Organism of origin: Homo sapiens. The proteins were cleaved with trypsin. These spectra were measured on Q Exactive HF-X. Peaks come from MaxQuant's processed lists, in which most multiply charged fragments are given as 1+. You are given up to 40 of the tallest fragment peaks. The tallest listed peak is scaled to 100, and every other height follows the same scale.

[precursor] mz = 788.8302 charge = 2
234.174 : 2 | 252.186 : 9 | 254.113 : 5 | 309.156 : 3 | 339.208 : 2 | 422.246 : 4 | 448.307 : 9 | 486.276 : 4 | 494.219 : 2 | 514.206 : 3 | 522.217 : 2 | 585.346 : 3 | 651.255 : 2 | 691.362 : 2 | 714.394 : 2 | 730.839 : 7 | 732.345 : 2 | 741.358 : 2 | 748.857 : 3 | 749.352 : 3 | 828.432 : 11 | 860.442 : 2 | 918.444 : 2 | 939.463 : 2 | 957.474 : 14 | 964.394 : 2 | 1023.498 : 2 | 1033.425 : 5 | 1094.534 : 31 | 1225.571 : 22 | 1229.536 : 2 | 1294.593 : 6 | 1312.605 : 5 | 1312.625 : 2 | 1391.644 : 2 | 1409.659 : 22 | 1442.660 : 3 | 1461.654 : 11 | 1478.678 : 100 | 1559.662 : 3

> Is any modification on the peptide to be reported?
Yes, it has phosphorylation on S1 and a heavy SILAC label on R13.

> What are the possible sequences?
* S(ph)PSMHENEVFASR(+6) (confidence 99%)

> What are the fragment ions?
y3 339.208 | y4 486.276 | y5 585.346 | y6 714.394 | y7 828.432 | y8 957.474 | y9 1094.534 | y10 1225.571 | y11 1312.605 | y12 1409.659 | y8-H2O 939.463 | y11-H2O 1294.593 | y12-H2O 1391.644 | b3-H3PO4 254.113 | b5-H3PO4 522.217 | b6-H3PO4 651.255

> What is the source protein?
Isoform 3 of Bromo adjacent homology domain-containing 1 protein (BAHD1, Q8TBE0-3), residues 679 to 691.